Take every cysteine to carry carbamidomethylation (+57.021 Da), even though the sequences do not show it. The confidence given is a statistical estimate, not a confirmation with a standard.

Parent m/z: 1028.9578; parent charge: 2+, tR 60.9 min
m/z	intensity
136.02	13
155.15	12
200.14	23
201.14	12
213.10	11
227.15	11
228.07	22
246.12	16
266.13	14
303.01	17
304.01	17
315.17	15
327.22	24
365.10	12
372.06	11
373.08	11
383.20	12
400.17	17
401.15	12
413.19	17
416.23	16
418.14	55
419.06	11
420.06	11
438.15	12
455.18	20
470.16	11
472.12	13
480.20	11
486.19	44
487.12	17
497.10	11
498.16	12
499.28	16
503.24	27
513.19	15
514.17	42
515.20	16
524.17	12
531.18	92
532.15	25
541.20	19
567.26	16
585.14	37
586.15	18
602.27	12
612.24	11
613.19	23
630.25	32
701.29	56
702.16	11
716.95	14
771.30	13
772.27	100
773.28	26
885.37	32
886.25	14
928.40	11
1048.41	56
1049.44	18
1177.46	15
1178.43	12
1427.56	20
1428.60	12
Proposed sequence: DGMNLVSYEYIACQEEK[Label:13C(6)15N(2)]
Conf.: 99%
Competing matches: none close
Modified residues: a heavy SILAC label on K17
Calculated monoisotopic mass: 2055.9009 Da
Explained intensity: 62%
Bonds covered: 12 of 16
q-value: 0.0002
Order not fixed by the main ion series: D1-M3, S7-Y8
Ions assigned: y6 at 772.27, b5 at 531.18, y8 at 1048.41, y5 at 701.29, b4 at 418.14, b5-NH3 at 514.17, y7 at 885.37, b6 at 630.25, a5 at 503.24, y6 isotope at 773.28, b5 isotope at 532.15, b6-NH3 at 613.19, y11 at 1427.56, y4 at 541.20, y8 isotope at 1049.44, b3 at 304.01, y3 at 413.19, b4-H2O at 400.17, b5-NH3 isotope at 515.20, y9 at 1177.46, b5-H2O at 513.19, y7 isotope at 886.25, y2-H2O at 266.13, imm(Y) at 136.02, y4-NH3 at 524.17, y1 at 155.15, a6 at 602.27, y9 isotope at 1178.43, y11 isotope at 1428.60, y5 isotope at 702.16, b4 isotope at 419.06, b6-H2O at 612.24

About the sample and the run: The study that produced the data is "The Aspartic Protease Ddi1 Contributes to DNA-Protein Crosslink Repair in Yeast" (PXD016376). The sample was prepared from Saccharomyces cerevisiae. Experimental condition: material: chromatin fraction. Proteolysis: trypsin. For these measurements the instrument was Orbitrap Fusion and fragmentation was done by HCD. The fragment scans are low resolution (about ±0.5 m/z).